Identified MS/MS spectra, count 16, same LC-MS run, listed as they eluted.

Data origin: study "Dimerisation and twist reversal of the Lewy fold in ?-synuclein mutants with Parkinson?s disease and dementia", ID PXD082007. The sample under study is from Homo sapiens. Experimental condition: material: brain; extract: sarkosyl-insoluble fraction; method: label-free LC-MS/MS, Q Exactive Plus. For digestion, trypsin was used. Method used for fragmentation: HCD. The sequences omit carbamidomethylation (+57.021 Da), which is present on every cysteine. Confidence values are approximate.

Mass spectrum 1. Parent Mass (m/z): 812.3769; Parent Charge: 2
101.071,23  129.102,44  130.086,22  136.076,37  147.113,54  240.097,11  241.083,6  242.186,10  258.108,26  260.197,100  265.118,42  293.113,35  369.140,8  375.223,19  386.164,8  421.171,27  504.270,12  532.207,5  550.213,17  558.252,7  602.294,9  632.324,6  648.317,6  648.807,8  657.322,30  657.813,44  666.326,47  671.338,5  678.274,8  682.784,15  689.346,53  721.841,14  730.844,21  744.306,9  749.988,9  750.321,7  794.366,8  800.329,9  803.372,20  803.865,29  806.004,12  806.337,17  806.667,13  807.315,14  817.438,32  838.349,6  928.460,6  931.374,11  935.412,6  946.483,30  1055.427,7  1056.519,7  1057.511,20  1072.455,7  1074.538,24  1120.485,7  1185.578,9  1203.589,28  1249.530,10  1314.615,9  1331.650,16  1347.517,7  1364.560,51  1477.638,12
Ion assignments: 260.20 (y2) | 147.11 (y1) | 689.35 (y6) | 1364.56 (b11) | 666.33 (y11(2+)) | 129.10 (y1-H2O) | 657.81 (y11-NH3(2+)) | 265.12 (a2) | 136.08 (imm(Y)) | 293.11 (b2) | 817.44 (y7) | 946.48 (y8) | 657.32 (y11-H2O(2+)) | 803.87 (parent-NH3(2+)) | 1203.59 (y10) | 421.17 (b3) | 258.11 (internal EQ) | 1074.54 (y9) | 101.07 (imm(Q)) | 130.09 (y1-NH3) | 730.84 (y12(2+)) | 803.37 (parent-H2O(2+)) | 1057.51 (y9-NH3) | 375.22 (y3) | 550.21 (b4) | 1331.65 (y11) | 682.78 (b11(2+)) | 807.32 (b6) | 721.84 (y12-H2O(2+)) | 504.27 (y4) | 1477.64 (b12) | 240.10 (internal EQ-H2O) | 1249.53 (b10) | 242.19 (y2-H2O) | 1314.62 (y11-NH3) | 602.29 (y10(2+)) | 1185.58 (y10-H2O) | 386.16 (internal QEQ) | 678.27 (b5) | 1120.49 (b9) | 935.41 (b7) | 632.32 (y5) | 671.34 (y6-H2O) | 532.21 (b4-H2O)
Match: YEQEQEKGQEDLK
How sure: high, 99%
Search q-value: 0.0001 | Source protein: Translation initiation factor IF-2, mitochondrial (MTIF2, P46199) | Precursor neutral mass: 1622.739 Da

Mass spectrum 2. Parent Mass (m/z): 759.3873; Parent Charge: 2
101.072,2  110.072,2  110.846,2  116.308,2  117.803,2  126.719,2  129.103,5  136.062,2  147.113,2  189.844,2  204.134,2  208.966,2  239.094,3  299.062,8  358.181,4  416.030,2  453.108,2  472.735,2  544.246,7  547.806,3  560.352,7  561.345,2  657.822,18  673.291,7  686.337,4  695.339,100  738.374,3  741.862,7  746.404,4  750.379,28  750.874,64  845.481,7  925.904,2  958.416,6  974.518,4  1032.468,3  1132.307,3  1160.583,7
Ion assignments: 750.87 (parent-NH3(2+)) | 750.38 (parent-H2O(2+)) | 657.82 (b13(2+)) | 673.29 (b7) | 1160.58 (y11) | 544.25 (b6) | 845.48 (y8) | 560.35 (y5) | 958.42 (b10) | 129.10 (y1-H2O) | 746.40 (y7) | 974.52 (y9) | 358.18 (b4) | 686.34 (b14(2+)) | 204.13 (y2) | 147.11 (y1)
Match: GGSRGEEVGELSRGK
How sure: high, 99%
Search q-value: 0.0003 | Source protein: 2',3'-cyclic-nucleotide 3'-phosphodiesterase (CNP, P09543) | Precursor neutral mass: 1516.760 Da

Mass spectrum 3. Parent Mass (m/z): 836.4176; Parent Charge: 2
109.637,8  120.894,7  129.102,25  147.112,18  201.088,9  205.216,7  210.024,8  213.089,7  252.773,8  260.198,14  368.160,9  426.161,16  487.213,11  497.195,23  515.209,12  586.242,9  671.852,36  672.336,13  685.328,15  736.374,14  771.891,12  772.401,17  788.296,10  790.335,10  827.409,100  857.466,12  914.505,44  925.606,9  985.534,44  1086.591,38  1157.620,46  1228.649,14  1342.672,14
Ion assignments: 827.41 (parent-H2O(2+)) | 1157.62 (y11) | 914.51 (y8) | 985.53 (y9) | 1086.59 (y10) | 671.85 (y14(2+)) | 129.10 (y1-H2O) | 497.20 (b6-H2O) | 147.11 (y1) | 426.16 (b5-H2O) | 1342.67 (y14) | 1228.65 (y12) | 260.20 (y2) | 736.37 (y15(2+)) | 771.89 (y16(2+)) | 515.21 (b6) | 857.47 (y7) | 487.21 (a6) | 201.09 (b2) | 586.24 (b7)
Match: EAEGGAATAGPSREQLK
How sure: high, 99%
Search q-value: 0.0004 | Source protein: Vacuolar protein sorting-associated protein 18 homolog (VPS18, Q9P253) | Precursor neutral mass: 1670.821 Da

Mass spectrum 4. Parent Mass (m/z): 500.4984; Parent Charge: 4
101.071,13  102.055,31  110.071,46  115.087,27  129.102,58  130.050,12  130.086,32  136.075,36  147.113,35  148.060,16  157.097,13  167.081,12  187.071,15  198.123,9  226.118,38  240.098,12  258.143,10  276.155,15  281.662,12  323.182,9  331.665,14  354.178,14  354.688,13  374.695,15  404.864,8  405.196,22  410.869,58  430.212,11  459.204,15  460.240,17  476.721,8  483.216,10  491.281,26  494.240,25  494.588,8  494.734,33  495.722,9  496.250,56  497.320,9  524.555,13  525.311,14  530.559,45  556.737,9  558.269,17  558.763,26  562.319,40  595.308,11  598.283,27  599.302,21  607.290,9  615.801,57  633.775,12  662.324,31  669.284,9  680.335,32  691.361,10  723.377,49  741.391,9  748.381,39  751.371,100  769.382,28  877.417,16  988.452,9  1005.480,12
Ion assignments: 751.37 (b7-H2O) | 129.10 (y1-H2O) | 410.87 (y11(3+)) | 615.80 (y11(2+)) | 562.32 (y5) | 748.38 (y7) | 226.12 (internal PQ) | 147.11 (y1) | 494.73 (y9-NH3(2+)) | 130.09 (y1-NH3) | 680.34 (b6-H2O) | 102.06 (a1) | 769.38 (b7) | 491.28 (y4) | 558.76 (y10-NH3(2+)) | 494.24 (y9-H2O(2+)) | 558.27 (y10-H2O(2+)) | 877.42 (y8) | 276.16 (y2) | 374.70 (y7(2+)) | 187.07 (internal EG) | 354.18 (internal PQQ) | 101.07 (imm(Q)) | 281.66 (y5(2+)) | 1005.48 (y9) | 430.21 (y8-H2O(2+)) | 483.22 (internal PQQE) | 258.14 (y2-H2O) | 691.36 (y6) | 669.28 (internal PQQEGE) | 988.45 (y9-NH3) | 741.39 (a7) | 607.29 (y11-NH3(2+)) | 198.12 (internal PQ-CO)
Match: EDLRPSAPQQEGEASKEK
How sure: high, 99%
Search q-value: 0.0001 | Source protein: Gamma-synuclein (SNCG, O76070) | Precursor neutral mass: 1997.964 Da

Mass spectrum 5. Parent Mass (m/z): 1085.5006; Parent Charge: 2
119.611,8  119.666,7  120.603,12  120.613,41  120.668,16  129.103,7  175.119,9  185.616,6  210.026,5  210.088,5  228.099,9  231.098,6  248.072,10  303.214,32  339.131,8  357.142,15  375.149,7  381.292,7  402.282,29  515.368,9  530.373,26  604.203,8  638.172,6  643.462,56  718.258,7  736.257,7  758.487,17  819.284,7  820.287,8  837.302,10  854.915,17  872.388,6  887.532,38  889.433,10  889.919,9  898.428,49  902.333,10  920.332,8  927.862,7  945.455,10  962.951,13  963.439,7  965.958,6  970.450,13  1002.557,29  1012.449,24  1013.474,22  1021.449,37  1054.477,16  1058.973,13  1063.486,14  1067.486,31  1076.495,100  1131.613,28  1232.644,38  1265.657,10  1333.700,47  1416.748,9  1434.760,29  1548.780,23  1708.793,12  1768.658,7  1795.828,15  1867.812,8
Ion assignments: 1076.50 (parent-H2O(2+)) | 643.46 (y5) | 898.43 (y15(2+)) | 1333.70 (y11) | 887.53 (y7) | 1232.64 (y10) | 303.21 (y2) | 1434.76 (y12) | 402.28 (y3) | 1002.56 (y8) | 1131.61 (y9) | 530.37 (y4) | 1012.45 (b18(2+)) | 1548.78 (y13) | 1013.47 (y17(2+)) | 854.92 (y14(2+)) | 758.49 (y6) | 357.14 (b4-H2O) | 1795.83 (y15) | 962.95 (y16(2+)) | 1708.79 (y14) | 837.30 (b8) | 889.43 (y15-H2O(2+)) | 248.07 (internal SC) | 228.10 (b3-H2O) | 1416.75 (y12-H2O) | 889.92 (y15-NH3(2+)) | 1867.81 (b17) | 820.29 (b8-NH3) | 604.20 (b6-H2O) | 920.33 (b9-H2O) | 819.28 (b8-H2O) | 129.10 (y1-H2O) | 375.15 (b4) | 718.26 (b7-H2O) | 736.26 (b7) | 231.10 (internal TE)
Match: GSTESCNTTTEDEDLKVRK
How sure: high, 99%
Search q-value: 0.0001 | Source protein: Isoform 5 of Calcium/calmodulin-dependent protein kinase type II subunit gamma (CAMK2G, Q13555-5) | Precursor neutral mass: 2168.987 Da

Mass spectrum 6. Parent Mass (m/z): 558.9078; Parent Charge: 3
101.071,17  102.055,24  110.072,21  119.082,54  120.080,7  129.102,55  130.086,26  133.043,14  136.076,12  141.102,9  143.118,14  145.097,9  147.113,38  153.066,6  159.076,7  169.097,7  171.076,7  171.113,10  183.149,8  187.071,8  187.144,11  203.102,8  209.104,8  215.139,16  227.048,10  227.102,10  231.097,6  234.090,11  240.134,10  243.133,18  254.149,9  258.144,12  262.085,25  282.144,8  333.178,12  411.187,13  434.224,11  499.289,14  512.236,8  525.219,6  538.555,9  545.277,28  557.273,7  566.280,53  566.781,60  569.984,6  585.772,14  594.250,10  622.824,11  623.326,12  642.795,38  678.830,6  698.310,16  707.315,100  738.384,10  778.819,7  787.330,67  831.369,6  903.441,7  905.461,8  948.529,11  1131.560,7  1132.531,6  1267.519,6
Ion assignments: 707.32 (y11(2+)) | 787.33 (y12(2+)) | 129.10 (y1-H2O) | 642.80 (y10(2+)) | 147.11 (y1) | 130.09 (y1-NH3) | 262.09 (b2) | 102.06 (imm(E)) | 698.31 (y11-H2O(2+)) | 585.77 (y9(2+)) | 133.04 (imm(C(cam))) | 333.18 (y3) | 258.14 (y2-H2O) | 234.09 (a2) | 434.22 (y4) | 594.25 (y5) | 512.24 (y8(2+)) | 209.10 (y4-NH3(2+)) | 778.82 (y12-NH3(2+)) | 120.08 (imm(F)) | 525.22 (y12(3+))
Match: TCENFRCLCTGEK
How sure: high, 99%
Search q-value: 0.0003 | Source protein: Peptidyl-prolyl cis-trans isomerase G (PPIG, Q13427) | Precursor neutral mass: 1673.702 Da

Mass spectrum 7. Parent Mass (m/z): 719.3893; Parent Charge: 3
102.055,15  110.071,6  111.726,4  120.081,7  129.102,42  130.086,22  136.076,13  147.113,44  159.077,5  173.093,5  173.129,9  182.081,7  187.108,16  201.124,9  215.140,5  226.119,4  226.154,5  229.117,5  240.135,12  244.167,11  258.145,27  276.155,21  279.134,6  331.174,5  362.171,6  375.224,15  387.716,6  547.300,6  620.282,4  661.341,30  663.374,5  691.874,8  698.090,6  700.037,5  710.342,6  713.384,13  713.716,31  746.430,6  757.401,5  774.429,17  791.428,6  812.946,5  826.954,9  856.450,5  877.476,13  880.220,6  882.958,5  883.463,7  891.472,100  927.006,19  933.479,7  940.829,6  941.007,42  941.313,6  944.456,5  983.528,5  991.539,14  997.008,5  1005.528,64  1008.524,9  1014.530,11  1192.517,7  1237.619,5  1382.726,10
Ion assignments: 891.47 (b15(2+)) | 1005.53 (b17(2+)) | 147.11 (y1) | 941.01 (b16(2+)) | 129.10 (y1-H2O) | 713.72 (parent-NH3(3+)) | 661.34 (b5) | 258.15 (y2-H2O) | 130.09 (y1-NH3) | 276.16 (y2) | 774.43 (b6) | 375.22 (y3) | 102.06 (imm(E)) | 713.38 (parent-H2O(3+)) | 136.08 (imm(Y)) | 1382.73 (y12) | 201.12 (internal EV-CO) | 826.95 (b14(2+)) | 691.87 (y12(2+)) | 883.46 (b15-NH3(2+) iso1) | 387.72 (b6(2+)) | 746.43 (a6) | 547.30 (b4) | 791.43 (b13(2+)) | 229.12 (internal EV) | 757.40 (b6-NH3) | 331.17 (b5(2+)) | 882.96 (b15-NH3(2+)) | 663.37 (b11(2+)) | 997.01 (b17-NH3(2+))
Match: RIYNNIPANLRQQAEVEK
How sure: high, 99%
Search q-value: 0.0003 | Source protein: ATP-dependent clpX-like chaperone, mitochondrial (CLPX, O76031) | Precursor neutral mass: 2155.146 Da

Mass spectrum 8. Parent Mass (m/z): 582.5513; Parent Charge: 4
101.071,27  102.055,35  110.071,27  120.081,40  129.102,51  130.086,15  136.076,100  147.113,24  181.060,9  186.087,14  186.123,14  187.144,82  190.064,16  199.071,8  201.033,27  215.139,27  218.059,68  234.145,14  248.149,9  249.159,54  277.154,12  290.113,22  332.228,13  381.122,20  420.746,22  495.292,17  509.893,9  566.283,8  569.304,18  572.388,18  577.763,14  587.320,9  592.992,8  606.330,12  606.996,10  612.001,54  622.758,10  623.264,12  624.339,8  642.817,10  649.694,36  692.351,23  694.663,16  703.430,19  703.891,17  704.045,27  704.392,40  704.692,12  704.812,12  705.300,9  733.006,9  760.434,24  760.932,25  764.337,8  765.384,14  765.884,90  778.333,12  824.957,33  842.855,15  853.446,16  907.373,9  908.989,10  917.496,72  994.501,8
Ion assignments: 136.08 (imm(Y)) | 187.14 (internal LT-CO) | 917.50 (y16(2+)) | 218.06 (b2) | 612.00 (y16(3+)) | 249.16 (internal YI-CO) | 129.10 (y1-H2O) | 649.69 (y17(3+)) | 102.06 (imm(E)) | 824.96 (y14(2+)) | 110.07 (imm(H)) | 101.07 (imm(Q)) | 215.14 (internal LT) | 704.05 (y18(3+)) | 760.93 (y13(2+) iso1) | 760.43 (y13(2+)) | 147.11 (y1) | 420.75 (y7(2+)) | 381.12 (b3) | 703.43 (y6) | 572.39 (y5) | 703.89 (y12(2+)) | 190.06 (a2) | 130.09 (y1-NH3) | 186.09 (internal GQ) | 277.15 (internal YI) | 908.99 (y16-NH3(2+)) | 592.99 (y15(3+))
Match: GCYIGQELTARTHHMGVIRK
How sure: high, 99%
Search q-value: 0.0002 | Source protein: Iron-sulfur cluster assembly factor IBA57, mitochondrial (IBA57, Q5T440) | Precursor neutral mass: 2326.176 Da

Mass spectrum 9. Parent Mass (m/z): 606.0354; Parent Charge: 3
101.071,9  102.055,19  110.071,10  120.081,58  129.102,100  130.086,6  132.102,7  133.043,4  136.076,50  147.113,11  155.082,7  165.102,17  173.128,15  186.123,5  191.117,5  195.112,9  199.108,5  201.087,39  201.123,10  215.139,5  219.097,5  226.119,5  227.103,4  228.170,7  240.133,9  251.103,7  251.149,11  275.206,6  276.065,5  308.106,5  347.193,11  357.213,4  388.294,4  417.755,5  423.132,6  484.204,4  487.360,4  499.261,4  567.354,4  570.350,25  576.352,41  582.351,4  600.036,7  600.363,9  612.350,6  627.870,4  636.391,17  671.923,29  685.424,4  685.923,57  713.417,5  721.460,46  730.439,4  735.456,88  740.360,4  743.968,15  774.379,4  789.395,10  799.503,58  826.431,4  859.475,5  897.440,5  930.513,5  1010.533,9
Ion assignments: 735.46 (b14(2+)) | 799.50 (b15(2+)) | 685.92 (b13(2+)) | 201.09 (y2-H2O) | 102.06 (imm(E)) | 636.39 (b12(2+)) | 347.19 (y3) | 251.15 (b2) | 110.07 (imm(H)) | 600.36 (parent-NH3(3+)) | 600.04 (parent-H2O(3+)) | 417.76 (b7(2+)) | 219.10 (y2) | 627.87 (b12-NH3(2+)) | 357.21 (internal VKE)
Match: LHGRTLRPALVGVVKEA
How sure: fairly high, 90%
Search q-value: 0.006 | Source protein: GrpE protein homolog 1, mitochondrial (GRPEL1, Q9HAV7) | Precursor neutral mass: 1815.084 Da

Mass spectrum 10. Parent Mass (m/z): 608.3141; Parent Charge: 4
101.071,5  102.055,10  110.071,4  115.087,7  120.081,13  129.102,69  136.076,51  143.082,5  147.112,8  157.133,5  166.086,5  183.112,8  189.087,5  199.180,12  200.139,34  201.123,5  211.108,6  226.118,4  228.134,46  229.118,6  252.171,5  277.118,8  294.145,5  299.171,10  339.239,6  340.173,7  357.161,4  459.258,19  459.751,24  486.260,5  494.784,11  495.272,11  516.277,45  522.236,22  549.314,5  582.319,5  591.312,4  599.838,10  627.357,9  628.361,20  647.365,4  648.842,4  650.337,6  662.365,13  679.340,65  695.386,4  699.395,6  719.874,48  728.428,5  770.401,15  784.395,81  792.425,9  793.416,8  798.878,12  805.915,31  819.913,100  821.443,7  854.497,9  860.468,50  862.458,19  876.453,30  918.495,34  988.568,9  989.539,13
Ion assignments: 819.91 (b15(2+)) | 784.40 (b14(2+)) | 129.10 (y1-H2O) | 679.34 (y6) | 136.08 (imm(Y)) | 719.87 (b13(2+)) | 516.28 (y5) | 876.45 (b16(2+)) | 459.26 (y4) | 120.08 (imm(F)) | 662.37 (b12(2+)) | 102.06 (imm(E)) | 792.43 (y7) | 147.11 (y1) | 340.17 (y6(2+)) | 115.09 (a2) | 143.08 (b2) | 549.31 (b10(2+))
Match: AAPRTFLRPSPEDEAIYGPNTK
How sure: fairly high, 90%
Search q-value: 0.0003 | Source protein: Tight junction protein 2 (TJP2, Q9UDY2) | Precursor neutral mass: 2429.227 Da

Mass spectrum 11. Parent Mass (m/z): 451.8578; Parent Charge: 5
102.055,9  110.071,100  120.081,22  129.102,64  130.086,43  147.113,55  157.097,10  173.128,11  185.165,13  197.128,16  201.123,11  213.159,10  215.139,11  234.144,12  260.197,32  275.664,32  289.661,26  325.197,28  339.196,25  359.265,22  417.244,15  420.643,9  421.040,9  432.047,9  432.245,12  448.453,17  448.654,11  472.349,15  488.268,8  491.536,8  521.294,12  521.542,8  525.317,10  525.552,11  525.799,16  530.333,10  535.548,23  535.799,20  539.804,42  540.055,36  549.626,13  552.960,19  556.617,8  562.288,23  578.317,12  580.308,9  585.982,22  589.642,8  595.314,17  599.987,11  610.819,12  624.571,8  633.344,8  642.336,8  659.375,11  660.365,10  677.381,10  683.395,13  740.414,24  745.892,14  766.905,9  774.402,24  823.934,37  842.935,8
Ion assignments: 110.07 (imm(H)) | 129.10 (a2) | 147.11 (y1) | 130.09 (y1-NH3) | 823.93 (b15(2+)) | 260.20 (y2) | 289.66 (b5(2+)) | 339.20 (b6(2+)) | 740.41 (y13(2+)) | 359.27 (y3) | 448.45 (parent-NH3(5+)) | 595.31 (b16(3+)) | 472.35 (y4) | 185.17 (internal LV-CO) | 549.63 (b15(3+)) | 683.40 (y12(2+)) | 521.29 (internal HRQV) | 432.25 (b4-H2O) | 578.32 (b5) | 448.65 (parent-NH3(5+) iso1) | 659.38 (b6-H2O) | 677.38 (b6) | 213.16 (internal LV) | 157.10 (b2) | 432.05 (y19(5+)) | 420.64 (y18(5+))
Match: VGHRQVVNMIRQGGNHLVLK
How sure: high, 99%
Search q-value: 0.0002 | Source protein: SH3 and multiple ankyrin repeat domains protein 2 (SHANK2, Q9UPX8) | Precursor neutral mass: 2254.253 Da

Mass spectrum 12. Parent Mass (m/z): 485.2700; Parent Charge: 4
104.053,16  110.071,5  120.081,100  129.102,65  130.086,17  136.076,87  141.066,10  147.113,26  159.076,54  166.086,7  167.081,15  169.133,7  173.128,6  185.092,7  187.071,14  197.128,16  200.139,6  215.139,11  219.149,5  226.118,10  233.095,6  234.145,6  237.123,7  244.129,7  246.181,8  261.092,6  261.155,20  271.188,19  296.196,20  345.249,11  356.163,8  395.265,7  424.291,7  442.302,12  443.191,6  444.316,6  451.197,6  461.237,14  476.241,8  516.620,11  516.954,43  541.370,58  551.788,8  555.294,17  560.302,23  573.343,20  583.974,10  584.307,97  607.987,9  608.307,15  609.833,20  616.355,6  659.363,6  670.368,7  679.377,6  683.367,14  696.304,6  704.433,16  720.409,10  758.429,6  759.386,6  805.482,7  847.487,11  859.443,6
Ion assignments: 120.08 (imm(F)) | 129.10 (y1-H2O) | 516.95 (b13(3+)) | 147.11 (y1) | 560.30 (y9(2+)) | 609.83 (y10(2+)) | 573.34 (b5) | 261.16 (y2) | 130.09 (y1-NH3) | 104.05 (imm(M)) | 608.31 (y5) | 683.37 (y11(2+)) | 461.24 (y4) | 442.30 (b4) | 720.41 (b6) | 551.79 (y9-NH3(2+)) | 424.29 (b4-H2O) | 244.13 (y2-NH3) | 616.36 (b10(2+))
Match: KVITMFVQRQVFAENK
How sure: high, 99%
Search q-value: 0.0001 | Source protein: X-ray repair cross-complementing protein 5 (XRCC5, P13010) | Precursor neutral mass: 1937.051 Da

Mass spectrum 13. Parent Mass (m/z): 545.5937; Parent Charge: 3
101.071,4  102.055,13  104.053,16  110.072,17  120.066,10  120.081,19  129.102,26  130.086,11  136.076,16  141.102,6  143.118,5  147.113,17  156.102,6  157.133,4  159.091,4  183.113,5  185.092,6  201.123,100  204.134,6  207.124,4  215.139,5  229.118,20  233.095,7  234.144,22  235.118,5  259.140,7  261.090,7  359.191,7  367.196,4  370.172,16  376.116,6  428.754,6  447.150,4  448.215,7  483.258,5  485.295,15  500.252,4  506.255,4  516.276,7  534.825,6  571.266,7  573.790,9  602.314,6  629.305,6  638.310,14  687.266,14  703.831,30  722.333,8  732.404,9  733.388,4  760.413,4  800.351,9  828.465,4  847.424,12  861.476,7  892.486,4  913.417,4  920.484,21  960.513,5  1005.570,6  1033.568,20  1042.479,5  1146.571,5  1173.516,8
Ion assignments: 201.12 (a2) | 703.83 (y12(2+)) | 129.10 (y1-H2O) | 234.14 (y2) | 229.12 (b2) | 147.11 (y1) | 104.05 (imm(M)) | 638.31 (y11(2+)) | 102.06 (imm(E)) | 847.42 (y7) | 130.09 (y1-NH3) | 573.79 (y10(2+)) | 732.40 (y6) | 1173.52 (b10) | 261.09 (internal ME) | 516.28 (y9(2+)) | 233.10 (internal ME-CO) | 629.31 (y11-H2O(2+)) | 376.12 (internal MED) | 1146.57 (y10) | 960.51 (y8) | 447.15 (internal MEDA)
Match: DIMEDAIDNRLDSK
How sure: high, 99%
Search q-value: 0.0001 | Source protein: Syntaxin-binding protein 3 (STXBP3, O00186) | Precursor neutral mass: 1633.759 Da
Further peaks fit a co-eluting peptide: DRANDDLLSEFPDK, charge 3, m/z 545.59; its peaks: 359.19 (y3) | 687.27 (b6) | 722.33 (y6) | 800.35 (b7)

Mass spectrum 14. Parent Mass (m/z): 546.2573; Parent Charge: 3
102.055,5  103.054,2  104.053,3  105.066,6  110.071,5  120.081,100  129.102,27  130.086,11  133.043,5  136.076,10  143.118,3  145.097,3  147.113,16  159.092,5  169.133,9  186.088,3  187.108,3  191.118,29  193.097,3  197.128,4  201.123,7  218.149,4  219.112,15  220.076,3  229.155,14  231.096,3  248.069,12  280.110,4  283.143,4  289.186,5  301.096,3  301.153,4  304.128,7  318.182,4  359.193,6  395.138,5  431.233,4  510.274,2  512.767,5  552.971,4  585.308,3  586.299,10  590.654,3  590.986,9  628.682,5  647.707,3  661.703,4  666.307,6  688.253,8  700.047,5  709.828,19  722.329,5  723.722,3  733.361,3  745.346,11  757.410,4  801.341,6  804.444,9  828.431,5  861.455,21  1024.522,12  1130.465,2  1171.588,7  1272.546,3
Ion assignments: 120.08 (imm(F)) | 191.12 (a2) | 129.10 (y1-H2O) | 861.46 (y8) | 709.83 (y12(2+)) | 147.11 (y1) | 219.11 (b2) | 248.07 (internal SC) | 1024.52 (y9) | 130.09 (y1-NH3) | 745.35 (y13(2+)) | 586.30 (y10(2+)) | 136.08 (imm(Y)) | 804.44 (y7) | 201.12 (y2-NH3) | 1171.59 (y10) | 666.31 (y11(2+)) | 512.77 (y9(2+)) | 395.14 (internal SCF) | 289.19 (y3) | 133.04 (imm(C(cam))) | 431.23 (y8(2+)) | 218.15 (y2) | 145.10 (y3(2+)) | 220.08 (internal SC-CO)
Match: FASCFYGPFRDAAK
How sure: high, 99%
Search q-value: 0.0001 | Source protein: Delta-aminolevulinic acid dehydratase (ALAD, P13716) | Precursor neutral mass: 1635.750 Da

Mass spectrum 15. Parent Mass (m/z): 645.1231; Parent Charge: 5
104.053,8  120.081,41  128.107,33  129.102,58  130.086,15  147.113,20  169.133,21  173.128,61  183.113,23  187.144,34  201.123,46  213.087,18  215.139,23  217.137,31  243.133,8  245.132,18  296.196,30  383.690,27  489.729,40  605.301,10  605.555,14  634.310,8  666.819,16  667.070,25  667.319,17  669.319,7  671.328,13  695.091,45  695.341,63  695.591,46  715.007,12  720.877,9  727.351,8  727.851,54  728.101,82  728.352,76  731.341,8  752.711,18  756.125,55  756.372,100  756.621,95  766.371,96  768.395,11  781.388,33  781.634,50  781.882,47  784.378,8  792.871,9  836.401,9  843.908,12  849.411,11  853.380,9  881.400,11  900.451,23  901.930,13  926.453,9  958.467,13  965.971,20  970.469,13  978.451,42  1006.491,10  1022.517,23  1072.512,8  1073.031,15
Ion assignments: 766.37 (y7) | 173.13 (a2) | 129.10 (y1-H2O) | 201.12 (b2) | 978.45 (y9) | 120.08 (imm(F)) | 489.73 (y9(2+)) | 296.20 (b3-H2O) | 383.69 (y7(2+)) | 183.11 (b2-H2O) | 147.11 (y1) | 130.09 (y1-NH3) | 881.40 (y8) | 926.45 (y25(3+)) | 104.05 (imm(M)) | 669.32 (y6)
Match: VTLMLMDQGSSRRHLGDAFKPDPNSSSFK
How sure: fairly high, 90%
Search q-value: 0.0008 | Source protein: TNF receptor-associated factor 3 (TRAF3, Q13114) | Precursor neutral mass: 3220.579 Da

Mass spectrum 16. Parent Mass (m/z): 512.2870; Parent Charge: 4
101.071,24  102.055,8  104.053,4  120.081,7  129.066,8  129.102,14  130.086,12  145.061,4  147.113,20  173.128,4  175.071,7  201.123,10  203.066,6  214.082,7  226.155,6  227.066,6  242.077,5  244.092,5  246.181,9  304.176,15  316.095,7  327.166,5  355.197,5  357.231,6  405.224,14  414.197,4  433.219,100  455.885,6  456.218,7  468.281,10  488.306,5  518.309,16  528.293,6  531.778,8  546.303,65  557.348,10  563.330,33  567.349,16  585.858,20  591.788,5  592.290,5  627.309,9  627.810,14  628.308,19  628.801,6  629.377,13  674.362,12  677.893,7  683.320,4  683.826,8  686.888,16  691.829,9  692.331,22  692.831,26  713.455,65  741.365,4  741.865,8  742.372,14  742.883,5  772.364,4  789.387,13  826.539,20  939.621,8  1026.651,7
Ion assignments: 433.22 (b3) | 546.30 (b4) | 713.46 (y6) | 101.07 (imm(Q)) | 147.11 (y1) | 826.54 (y7) | 585.86 (y11(2+)) | 567.35 (internal PKEIV) | 686.89 (y13(2+)) | 518.31 (a4) | 304.18 (b2) | 405.22 (a3) | 129.10 (y1-H2O) | 789.39 (b6) | 629.38 (y12(2+)) | 674.36 (b5) | 130.09 (y1-NH3) | 201.12 (internal SL) | 557.35 (y10(2+)) | 468.28 (internal LPKE) | 246.18 (y2) | 939.62 (y8) | 102.06 (imm(E)) | 1026.65 (y9) | 120.08 (imm(F)) | 175.07 (internal SS) | 203.07 (internal DS) | 528.29 (b4-H2O) | 357.23 (y6(2+)) | 226.16 (internal PK) | 244.09 (internal QD) | 355.20 (internal PKE) | 488.31 (y4) | 145.06 (internal SG) | 772.36 (b6-NH3) | 173.13 (internal SL-CO)
Match: RFELQDSGSSLLPKEIVK
How sure: high, 99%
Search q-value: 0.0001 | Source protein: von Willebrand factor A domain-containing protein 8 (VWA8, A3KMH1) | Precursor neutral mass: 2045.119 Da